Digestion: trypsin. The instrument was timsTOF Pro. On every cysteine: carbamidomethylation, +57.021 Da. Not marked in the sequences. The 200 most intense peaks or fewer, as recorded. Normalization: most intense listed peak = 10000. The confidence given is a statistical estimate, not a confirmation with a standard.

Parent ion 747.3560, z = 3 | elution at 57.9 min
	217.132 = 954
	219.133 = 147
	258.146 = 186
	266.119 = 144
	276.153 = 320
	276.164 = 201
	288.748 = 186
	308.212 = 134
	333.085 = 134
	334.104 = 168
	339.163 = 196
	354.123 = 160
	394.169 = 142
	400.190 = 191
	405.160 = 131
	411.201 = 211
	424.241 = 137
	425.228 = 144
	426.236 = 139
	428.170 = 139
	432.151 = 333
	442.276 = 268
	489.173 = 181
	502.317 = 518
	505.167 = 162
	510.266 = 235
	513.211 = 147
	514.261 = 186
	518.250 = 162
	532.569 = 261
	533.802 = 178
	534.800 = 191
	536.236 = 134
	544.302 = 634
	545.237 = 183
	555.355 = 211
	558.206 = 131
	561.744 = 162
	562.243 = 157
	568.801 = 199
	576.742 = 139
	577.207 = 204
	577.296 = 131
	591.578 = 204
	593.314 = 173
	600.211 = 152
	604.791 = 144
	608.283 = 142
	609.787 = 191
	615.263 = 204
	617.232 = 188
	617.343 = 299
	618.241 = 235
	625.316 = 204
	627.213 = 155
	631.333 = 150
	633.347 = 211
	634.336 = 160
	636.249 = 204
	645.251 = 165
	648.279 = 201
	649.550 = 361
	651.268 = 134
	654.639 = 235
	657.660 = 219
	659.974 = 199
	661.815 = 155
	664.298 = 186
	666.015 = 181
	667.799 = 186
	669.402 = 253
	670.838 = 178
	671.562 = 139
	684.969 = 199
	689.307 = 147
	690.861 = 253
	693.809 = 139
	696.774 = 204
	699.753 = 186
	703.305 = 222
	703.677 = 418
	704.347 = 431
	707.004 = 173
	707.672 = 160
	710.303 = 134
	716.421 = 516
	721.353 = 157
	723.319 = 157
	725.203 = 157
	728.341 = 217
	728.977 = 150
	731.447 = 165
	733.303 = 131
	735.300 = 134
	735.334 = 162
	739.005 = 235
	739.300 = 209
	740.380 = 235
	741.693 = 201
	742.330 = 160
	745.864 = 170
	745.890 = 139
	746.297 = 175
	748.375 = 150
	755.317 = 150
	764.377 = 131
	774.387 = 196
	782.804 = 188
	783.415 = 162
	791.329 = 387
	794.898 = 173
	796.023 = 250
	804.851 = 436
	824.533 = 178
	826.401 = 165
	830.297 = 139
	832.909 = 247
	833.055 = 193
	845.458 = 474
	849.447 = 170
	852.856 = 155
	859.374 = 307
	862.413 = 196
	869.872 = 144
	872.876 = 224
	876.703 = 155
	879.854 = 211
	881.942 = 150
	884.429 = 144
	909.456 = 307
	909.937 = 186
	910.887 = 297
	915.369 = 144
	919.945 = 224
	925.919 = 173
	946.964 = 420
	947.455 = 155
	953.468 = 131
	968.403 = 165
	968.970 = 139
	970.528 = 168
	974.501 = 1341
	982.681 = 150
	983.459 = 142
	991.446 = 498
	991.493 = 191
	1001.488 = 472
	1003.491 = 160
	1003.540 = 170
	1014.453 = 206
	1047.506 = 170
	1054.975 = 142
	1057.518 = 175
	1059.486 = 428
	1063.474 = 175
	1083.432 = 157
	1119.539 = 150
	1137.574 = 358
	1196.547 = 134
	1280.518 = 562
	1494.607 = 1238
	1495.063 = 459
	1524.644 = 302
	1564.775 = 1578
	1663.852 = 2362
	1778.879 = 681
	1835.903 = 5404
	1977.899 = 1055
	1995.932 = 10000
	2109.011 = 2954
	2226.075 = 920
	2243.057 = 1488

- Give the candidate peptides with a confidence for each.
  - MLCGDVGQNKYEEVDLIEK (very high, 99%)

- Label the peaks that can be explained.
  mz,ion
1995.932,y17
1835.903,y16
2109.011,y18
1663.852,y14
1564.775,y13
974.501,y8
1977.899,y17-H2O
1778.879,y15
502.317,y4
716.421,y6
845.458,y7
703.677,y18^3+
1137.574,y9
432.151,internal-CGDV
276.153,y2
909.456,y16-H2O^2+
1524.644,b13
617.343,y5
633.347,y10^2+
577.207,b5
741.693,prec-NH3^3+
774.387,y13-NH3^2+
258.146,y2-H2O
909.937,y16-NH3^2+
1119.539,y9-H2O
689.307,b12-H2O^2+
869.872,b15^2+
333.085,internal-CGD
405.160,b3
733.303,b7